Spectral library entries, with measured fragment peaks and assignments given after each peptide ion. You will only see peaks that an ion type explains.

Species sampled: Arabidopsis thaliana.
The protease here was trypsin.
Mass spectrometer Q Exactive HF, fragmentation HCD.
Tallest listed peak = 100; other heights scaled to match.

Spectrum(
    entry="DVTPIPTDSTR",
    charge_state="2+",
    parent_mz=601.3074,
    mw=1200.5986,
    mz_array=np.array([171.113, 175.119, 183.149, 187.108, 199.108, 211.144, 215.103, 316.149, 338.667, 363.198, 478.225, 579.272, 658.317, 659.303, 676.326, 886.461]),
    intensity_array=np.array([9, 22, 47, 51, 11, 16, 36, 8, 25, 54, 26, 9, 7, 6, 100, 40]),
    ion=["TP-CO internal", "y1", "PI-CO internal", "a2", "TP internal", "PI internal", "b2", "b3", "y6 2+", "y3", "y4", "y5", "y6-H2O", "y6-NH3", "y6", "y8"]
)
Confidence: 99%